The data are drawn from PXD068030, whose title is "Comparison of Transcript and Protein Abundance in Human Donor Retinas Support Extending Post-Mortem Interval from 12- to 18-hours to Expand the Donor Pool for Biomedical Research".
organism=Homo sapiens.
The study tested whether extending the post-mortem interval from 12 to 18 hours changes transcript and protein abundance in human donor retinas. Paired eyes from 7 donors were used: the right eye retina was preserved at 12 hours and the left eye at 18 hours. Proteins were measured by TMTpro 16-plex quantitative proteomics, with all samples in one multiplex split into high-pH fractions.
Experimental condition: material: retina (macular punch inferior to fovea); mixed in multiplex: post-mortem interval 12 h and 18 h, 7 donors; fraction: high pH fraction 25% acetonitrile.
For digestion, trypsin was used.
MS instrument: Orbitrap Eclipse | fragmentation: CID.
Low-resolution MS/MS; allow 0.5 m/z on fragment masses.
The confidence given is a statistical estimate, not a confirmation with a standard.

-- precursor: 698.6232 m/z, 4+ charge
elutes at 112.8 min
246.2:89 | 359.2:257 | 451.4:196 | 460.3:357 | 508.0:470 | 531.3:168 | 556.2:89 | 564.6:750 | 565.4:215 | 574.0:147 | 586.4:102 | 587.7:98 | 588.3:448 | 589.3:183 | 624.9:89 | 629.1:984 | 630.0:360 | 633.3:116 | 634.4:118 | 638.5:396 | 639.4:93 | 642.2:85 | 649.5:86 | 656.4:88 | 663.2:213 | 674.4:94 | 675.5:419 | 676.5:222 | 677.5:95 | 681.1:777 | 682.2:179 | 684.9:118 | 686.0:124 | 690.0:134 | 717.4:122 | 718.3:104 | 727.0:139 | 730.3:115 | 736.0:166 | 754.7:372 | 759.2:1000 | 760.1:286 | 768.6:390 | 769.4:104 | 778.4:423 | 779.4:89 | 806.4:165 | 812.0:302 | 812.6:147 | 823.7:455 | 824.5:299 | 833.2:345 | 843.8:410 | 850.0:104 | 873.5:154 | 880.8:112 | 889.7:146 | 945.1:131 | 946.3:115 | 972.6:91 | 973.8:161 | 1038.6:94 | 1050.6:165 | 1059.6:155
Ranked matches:
- [+304.2071]-VLSAPELLEFLEDQGEEGATLAR - very strong
PTMs: a TMTpro tag on the N-terminus; Theoretical neutral mass: 2790.4612 Da; Explained intensity: 36%; Cleavages seen: 14 of 22; Species: Homo sapiens; Measured neutral mass: 2790.464 Da; Stretches of unproven order: V1-A4, P5-L7, F10-L11, D13-Q14, A22-R23
Annotated peaks: y2 246.2 | y3 359.2 | y4 460.3 | y5 531.3 | y11^2 574.0 | b3-H2O 586.4 | y6 588.3 | y6 iso1 589.3 | y12^2 638.5 | b4 675.5 | b4 iso1 676.5 | y7 717.4 | b11^2 759.2 | y14^2 768.6 | b12^2 823.7 | y15^2 833.2 | y16^2 889.7 | b14^2 945.1 | b15^2 973.8